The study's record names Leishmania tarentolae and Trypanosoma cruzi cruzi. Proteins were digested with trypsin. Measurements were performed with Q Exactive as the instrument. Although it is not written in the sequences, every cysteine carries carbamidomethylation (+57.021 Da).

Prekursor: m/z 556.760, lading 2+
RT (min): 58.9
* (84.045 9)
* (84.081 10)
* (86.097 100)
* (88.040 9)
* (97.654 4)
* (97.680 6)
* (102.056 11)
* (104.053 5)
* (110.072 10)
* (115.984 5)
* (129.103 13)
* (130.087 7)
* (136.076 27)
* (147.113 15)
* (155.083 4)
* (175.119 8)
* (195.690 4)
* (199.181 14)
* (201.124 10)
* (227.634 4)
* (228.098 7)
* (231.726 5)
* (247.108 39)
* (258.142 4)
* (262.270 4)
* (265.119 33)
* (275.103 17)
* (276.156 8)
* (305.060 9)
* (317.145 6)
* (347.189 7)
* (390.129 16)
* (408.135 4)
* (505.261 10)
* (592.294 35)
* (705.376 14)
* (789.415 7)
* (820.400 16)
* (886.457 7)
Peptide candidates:
* EYDLSSAAEK (99%)
Modified residues: none
Chemical formula: C47H73N11O20
Calculated monoisotopic mass: 1111.5033 Da
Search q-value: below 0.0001
Protein match: Uncharacterized protein (LtaPh_3633600, A0A640L0U1)
Location: 185-194
Fragment ions:
mz,ion
84.045,E-18 immonium
84.081,K-17 immonium
86.097,L/I immonium
88.040,D immonium
102.056,a(1)
129.103,y(1)-18
130.087,y(1)-17
136.076,Y immonium
147.113,y(1)
201.124,internal LS
258.142,y(2)-18
265.119,a(2)
275.103,b(2)-18
276.156,y(2)
317.145,internal SSAA
347.189,y(3)
390.129,b(3)-18
408.135,b(3)
505.261,y(5)
592.294,y(6)
705.376,y(7)
820.400,y(8)